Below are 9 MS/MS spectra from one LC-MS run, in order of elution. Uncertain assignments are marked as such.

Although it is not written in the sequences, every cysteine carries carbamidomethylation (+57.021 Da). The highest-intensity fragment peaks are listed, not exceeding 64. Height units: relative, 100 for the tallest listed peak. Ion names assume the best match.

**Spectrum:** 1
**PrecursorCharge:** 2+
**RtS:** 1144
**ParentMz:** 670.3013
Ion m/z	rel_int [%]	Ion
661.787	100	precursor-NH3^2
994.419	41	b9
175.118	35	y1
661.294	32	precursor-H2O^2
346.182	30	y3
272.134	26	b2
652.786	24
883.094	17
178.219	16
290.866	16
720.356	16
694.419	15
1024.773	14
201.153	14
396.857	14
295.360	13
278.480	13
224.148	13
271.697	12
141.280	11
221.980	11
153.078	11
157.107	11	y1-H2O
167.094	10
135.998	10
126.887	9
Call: RDGSSQFSEGNR
Estimated confidence: tentative, 55%
Alternative assignments: none found

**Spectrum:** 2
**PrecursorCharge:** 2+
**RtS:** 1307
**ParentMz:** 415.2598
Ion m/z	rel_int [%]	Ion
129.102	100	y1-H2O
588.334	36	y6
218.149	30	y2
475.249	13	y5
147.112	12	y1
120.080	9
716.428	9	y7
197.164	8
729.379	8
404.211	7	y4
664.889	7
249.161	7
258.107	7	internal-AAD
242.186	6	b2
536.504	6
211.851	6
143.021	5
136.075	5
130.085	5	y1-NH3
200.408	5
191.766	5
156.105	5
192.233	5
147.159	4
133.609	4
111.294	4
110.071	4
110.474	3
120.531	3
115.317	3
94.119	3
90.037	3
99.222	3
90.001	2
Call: IKLAADAK
Estimated confidence: fairly confident, 95%
Alternative assignments: none found
Modified residues: none; Formula: C37H68N10O11; Mass error: -2.2 ppm; Explained intensity: 66%; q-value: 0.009; Species: Flavobacterium johnsoniae

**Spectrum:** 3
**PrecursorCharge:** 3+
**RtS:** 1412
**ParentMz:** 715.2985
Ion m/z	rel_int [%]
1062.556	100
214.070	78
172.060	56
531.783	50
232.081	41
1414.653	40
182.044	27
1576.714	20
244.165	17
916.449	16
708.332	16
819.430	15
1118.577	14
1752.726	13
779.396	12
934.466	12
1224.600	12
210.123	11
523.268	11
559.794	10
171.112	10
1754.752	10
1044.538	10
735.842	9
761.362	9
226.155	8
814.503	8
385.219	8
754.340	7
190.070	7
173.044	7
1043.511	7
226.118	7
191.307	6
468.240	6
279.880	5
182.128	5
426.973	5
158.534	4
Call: no confident match

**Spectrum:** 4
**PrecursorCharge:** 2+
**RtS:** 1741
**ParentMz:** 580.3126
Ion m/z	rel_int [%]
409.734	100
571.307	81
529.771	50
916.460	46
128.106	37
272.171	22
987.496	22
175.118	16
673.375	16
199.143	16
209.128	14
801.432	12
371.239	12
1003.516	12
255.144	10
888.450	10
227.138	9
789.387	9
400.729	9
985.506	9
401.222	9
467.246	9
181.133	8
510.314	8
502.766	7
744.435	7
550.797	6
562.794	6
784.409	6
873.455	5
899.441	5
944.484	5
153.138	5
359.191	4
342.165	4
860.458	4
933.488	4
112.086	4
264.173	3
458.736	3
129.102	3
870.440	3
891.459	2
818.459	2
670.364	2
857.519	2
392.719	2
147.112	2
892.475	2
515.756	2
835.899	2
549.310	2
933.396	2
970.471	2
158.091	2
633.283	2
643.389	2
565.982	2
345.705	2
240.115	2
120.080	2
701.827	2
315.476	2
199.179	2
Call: unknown

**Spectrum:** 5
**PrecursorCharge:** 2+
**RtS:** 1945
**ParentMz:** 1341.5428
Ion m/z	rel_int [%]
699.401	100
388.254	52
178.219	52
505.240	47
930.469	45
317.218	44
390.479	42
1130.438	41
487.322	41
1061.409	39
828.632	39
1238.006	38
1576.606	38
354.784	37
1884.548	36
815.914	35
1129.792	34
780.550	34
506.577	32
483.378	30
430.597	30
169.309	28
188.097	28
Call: none found

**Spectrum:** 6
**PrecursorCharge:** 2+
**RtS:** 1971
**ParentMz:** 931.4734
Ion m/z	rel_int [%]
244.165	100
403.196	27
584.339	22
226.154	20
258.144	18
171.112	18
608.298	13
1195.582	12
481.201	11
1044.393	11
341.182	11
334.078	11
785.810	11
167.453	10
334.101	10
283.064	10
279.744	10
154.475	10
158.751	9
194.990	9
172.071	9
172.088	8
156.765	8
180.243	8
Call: unidentified

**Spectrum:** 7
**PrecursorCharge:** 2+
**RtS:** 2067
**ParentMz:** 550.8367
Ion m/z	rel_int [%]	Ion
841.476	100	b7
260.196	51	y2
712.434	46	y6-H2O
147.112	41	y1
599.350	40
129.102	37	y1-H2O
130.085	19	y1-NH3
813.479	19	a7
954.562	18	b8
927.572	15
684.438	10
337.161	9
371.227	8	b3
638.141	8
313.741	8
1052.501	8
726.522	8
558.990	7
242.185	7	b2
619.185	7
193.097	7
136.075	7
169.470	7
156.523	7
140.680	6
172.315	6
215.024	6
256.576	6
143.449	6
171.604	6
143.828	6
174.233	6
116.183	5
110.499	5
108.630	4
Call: IKEIDNKIK
Estimated confidence: leaning, 70%
Alternative assignments: none found

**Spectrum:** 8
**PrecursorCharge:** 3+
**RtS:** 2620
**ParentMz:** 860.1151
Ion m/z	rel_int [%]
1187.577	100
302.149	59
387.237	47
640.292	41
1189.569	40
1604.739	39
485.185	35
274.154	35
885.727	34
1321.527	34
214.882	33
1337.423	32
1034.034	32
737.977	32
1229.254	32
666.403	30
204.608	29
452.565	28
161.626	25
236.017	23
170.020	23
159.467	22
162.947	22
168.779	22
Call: unassigned

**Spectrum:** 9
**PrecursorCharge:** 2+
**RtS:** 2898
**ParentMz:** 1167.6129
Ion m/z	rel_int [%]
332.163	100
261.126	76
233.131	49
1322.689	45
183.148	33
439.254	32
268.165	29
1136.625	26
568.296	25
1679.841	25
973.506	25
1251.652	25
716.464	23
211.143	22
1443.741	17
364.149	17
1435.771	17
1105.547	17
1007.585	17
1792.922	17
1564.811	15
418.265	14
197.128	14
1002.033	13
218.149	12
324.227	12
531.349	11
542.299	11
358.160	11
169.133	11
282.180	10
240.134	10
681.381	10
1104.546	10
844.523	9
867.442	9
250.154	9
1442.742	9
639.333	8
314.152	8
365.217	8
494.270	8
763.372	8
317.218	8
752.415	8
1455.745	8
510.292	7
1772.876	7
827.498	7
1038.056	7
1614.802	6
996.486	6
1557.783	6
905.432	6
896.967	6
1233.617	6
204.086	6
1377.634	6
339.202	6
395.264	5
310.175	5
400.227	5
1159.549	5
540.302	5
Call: unassigned

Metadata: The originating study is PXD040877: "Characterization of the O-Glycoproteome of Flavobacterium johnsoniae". Sampled organism(s): Flavobacterium johnsoniae UW101. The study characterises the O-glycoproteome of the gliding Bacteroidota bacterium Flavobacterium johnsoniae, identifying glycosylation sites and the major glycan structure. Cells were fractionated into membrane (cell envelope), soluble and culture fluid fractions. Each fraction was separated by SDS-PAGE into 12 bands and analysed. The sample: strain: UW101; extract: SDS-PAGE gel bands, trypsin digest. Enzyme: trypsin. The instrument in this experiment was Orbitrap Fusion Lumos.